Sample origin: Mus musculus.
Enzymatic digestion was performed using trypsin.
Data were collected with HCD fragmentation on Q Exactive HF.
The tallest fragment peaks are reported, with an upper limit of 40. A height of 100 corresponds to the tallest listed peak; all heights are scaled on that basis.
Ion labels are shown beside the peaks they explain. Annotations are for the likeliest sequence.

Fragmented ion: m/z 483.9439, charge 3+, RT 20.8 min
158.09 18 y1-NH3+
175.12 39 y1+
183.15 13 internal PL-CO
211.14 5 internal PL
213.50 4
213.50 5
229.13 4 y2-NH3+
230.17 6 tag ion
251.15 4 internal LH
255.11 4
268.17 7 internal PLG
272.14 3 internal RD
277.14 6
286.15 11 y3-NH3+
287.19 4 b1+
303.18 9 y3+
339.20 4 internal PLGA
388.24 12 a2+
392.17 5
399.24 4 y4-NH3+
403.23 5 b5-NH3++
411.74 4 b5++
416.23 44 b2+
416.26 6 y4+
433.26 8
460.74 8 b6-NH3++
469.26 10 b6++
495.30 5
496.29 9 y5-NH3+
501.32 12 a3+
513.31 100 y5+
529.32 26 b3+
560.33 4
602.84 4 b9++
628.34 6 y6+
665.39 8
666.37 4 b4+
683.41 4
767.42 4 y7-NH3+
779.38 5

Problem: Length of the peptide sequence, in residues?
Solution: A total of 11 residues.

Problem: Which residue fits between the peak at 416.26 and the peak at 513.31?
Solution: Here the gap is 97.05, a match for proline (P) with its residue mass of 97.05.

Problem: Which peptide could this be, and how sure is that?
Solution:
#1 (tmt)-GELHRDPLGAR (confident, 99%)

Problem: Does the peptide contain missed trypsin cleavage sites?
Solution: 1 altogether: after R5.

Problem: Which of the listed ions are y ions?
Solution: y1, y3, y4, y5 and y6.

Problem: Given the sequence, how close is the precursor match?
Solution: The theoretical value, m/z 483.9423, yields a relative error of +3.3 ppm.

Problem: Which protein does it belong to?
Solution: IQ motif and SEC7 domain-containing protein 2 (Iqsec2, Q5DU25), residues 70 to 80.